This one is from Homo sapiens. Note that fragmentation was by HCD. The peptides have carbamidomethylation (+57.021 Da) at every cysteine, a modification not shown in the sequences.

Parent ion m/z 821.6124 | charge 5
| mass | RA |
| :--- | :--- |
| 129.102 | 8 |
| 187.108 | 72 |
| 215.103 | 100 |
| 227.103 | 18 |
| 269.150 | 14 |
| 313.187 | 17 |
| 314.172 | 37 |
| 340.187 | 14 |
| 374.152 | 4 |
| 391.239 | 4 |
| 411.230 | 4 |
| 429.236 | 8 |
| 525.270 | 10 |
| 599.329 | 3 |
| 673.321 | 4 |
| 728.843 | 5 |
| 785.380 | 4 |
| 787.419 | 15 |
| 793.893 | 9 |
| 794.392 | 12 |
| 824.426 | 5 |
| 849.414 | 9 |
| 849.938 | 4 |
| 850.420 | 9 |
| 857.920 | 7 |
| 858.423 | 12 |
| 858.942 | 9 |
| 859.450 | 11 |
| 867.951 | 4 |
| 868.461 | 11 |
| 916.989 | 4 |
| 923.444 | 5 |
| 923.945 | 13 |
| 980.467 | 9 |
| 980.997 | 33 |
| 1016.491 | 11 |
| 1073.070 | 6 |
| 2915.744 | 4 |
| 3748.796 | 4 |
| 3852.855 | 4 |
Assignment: N(deam)VVPSKPGASAISHTVSTPELANMQLQGSHNYSTAHMLK
Conf.: 0.90
Matched intensity: 83%
Bonds covered: 13 of 38
Precursor neutral mass: 4103.026 Da
Assignments: 215.103 is b2, 187.108 is a2, 314.172 is b3, 980.997 is b20 2+, 227.103 is int. PE, 313.187 is int. PSK, 787.419 is y7, 340.187 is int. PEL, 794.392 is y14 2+ isotope, 858.423 is y15 2+ isotope, 859.450 is b18-NH3 2+, 525.270 is int. PELAN, 858.942 is b18-H2O 2+, 980.467 is y17 2+, 849.414 is y15-NH3 2+, 793.893 is y14 2+, 129.102 is y1-H2O, 857.920 is y15 2+, 1073.070 is b22 2+, 923.444 is y16 2+, 728.843 is y13-NH3 2+, 411.230 is b4, 867.951 is b18 2+, 374.152 is int. NMQ, 391.239 is y3, 673.321 is y12 2+, 785.380 is y14-NH3 2+, 599.329 is y5